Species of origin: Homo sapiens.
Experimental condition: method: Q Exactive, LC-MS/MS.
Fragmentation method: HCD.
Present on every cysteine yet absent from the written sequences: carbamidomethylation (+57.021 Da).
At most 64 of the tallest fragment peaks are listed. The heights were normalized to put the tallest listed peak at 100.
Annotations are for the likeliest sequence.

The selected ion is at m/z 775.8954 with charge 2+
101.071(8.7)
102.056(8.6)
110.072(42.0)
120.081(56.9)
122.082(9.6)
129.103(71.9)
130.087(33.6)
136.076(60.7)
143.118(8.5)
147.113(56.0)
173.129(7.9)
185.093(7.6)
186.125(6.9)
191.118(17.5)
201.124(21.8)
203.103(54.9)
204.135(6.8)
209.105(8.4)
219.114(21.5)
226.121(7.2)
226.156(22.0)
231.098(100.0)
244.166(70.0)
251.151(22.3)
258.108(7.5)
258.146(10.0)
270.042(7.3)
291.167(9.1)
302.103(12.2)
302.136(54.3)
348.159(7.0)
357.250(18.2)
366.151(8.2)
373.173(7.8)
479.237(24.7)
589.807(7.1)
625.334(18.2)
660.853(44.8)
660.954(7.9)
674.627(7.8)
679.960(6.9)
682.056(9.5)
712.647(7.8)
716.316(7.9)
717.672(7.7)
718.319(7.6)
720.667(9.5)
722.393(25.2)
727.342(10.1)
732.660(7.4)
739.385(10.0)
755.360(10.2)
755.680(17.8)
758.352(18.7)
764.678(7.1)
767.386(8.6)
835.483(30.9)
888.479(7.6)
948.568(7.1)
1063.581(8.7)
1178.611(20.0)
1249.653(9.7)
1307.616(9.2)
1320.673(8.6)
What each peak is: imm E (102.056); imm H (110.072); y1-H2O (129.103); y1-NH3 (130.087); y1 (147.113); a2 (203.103); y2-H2O (226.156); b2 (231.098); y2 (244.166); int. HL (251.151); int. AAD (258.108); b3 (302.136); y3 (357.250); int. NNH (366.151); b4 (373.173); int. INNH (479.237); y10++ (589.807); y11++ (625.334); y12++ (660.853); b7 (716.316); y6 (722.393); precursor-NH3++ (767.386); y7 (835.483); y8 (948.568); y9 (1063.581); y10 (1178.611); y11 (1249.653); b12 (1307.616); y12 (1320.673)
Peptide: TEAADDIINNHLPK
ID confidence: 99%
Calculated mass: 1549.7736 Da
Explained intensity: 64%
Cleavages seen: 10 of 13
From protein: Probable imidazolonepropionase (AMDHD1, Q96NU7)
Position in protein: 201-214
Protein's organism: Homo sapiens
Neutral mass: 1549.776 Da
Order not shown by the fragments: T1-E2, N9-H11